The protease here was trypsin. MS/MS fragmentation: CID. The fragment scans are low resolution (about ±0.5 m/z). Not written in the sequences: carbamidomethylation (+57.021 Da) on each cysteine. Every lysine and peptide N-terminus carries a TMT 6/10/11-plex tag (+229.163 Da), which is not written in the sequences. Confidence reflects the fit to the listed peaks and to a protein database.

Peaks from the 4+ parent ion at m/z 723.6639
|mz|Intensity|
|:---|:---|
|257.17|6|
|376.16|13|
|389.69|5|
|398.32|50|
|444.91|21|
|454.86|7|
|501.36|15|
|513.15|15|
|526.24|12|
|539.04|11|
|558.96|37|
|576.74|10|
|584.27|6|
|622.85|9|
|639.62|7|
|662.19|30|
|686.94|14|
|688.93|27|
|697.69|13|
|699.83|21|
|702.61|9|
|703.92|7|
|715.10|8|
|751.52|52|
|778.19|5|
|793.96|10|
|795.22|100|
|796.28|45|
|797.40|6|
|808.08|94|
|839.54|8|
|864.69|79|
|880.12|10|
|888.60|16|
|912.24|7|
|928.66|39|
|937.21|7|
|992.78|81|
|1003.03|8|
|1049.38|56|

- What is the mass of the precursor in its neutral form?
  2890.626 Da, where the mass equals 4 times (m/z − 1.00728).

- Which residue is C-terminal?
  That is lysine (K).

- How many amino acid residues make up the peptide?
  18 residues in total.

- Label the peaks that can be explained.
  257.17: y2++
376.16: y1
398.32: y5++
444.91: b3++
454.86: y6++
501.36: b4++ or y11-H2O+++
513.15: y2
558.96: b5++
584.27: y3
622.85: b6++
639.62: y9++
686.94: b7++
751.52: b8++
778.19: y5-NH3
795.22: y5
796.28: y5 isotope
808.08: b9++
839.54: b17+++
864.69: b10++
888.60: y13++ or b3
928.66: b11++
992.78: b12++
1003.03: y15++
1049.38: b13++

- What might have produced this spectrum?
    KWDLDQQELIQQIPNAHK | high

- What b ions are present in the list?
  b3, b5, b6, b7, b8, b9, b10, b11, b12, b13 and b17.

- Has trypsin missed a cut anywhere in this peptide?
  1 found, after K1.

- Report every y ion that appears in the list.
  y1, y2, y3, y5, y6, y9 and y15.

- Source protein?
  Kinesin-like protein KIF21B (Kif21b, Q9QXL1), residues 1530 to 1547.